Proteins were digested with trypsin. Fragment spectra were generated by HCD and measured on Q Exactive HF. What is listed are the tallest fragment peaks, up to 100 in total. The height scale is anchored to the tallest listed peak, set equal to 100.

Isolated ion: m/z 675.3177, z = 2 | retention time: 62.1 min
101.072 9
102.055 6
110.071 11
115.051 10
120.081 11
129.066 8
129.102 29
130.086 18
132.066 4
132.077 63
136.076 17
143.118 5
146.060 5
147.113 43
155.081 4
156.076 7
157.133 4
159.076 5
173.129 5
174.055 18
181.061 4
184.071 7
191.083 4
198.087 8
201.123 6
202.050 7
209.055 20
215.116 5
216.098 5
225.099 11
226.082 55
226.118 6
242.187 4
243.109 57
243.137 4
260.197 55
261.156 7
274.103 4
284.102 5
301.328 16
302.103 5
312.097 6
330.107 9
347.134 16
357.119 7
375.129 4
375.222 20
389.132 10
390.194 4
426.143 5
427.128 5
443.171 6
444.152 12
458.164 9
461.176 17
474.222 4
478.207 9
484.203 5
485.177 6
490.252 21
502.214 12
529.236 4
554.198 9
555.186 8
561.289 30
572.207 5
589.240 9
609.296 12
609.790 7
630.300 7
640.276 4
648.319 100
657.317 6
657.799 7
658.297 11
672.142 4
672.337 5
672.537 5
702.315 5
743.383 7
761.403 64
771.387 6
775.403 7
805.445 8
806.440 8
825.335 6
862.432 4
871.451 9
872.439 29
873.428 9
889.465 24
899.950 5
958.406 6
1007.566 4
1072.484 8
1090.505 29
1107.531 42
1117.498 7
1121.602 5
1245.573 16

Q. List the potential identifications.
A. {"NQW[Dioxidation]QLSADDLK": "90%"}

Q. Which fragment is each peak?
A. 101.072 [imm(Q)], 129.102 [y1-H2O], 130.086 [y1-NH3], 147.113 [y1], 159.076 [internal SA], 173.129 [internal LS-CO], 201.123 [internal LS], 215.116 [a2], 225.099 [b2-H2O], 226.082 [b2-NH3], 242.187 [y2-H2O], 243.109 [b2], 260.197 [y2], 274.103 [internal SAD], 347.134 [internal QW[Dioxidation]], 375.222 [y3], 389.132 [internal SADD], 443.171 [b3-H2O], 444.152 [b3-NH3], 461.176 [b3], 490.252 [y4], 561.289 [y5], 572.207 [b4-NH3], 589.240 [b4], 609.296 [y10-H2O++], 609.790 [y10-NH3++], 630.300 [y6-H2O], 648.319 [y6], 702.315 [b5], 743.383 [y7-H2O], 761.403 [y7], 871.451 [y8-H2O], 872.439 [y8-NH3], 889.465 [y8], 1090.505 [y9-NH3], 1107.531 [y9]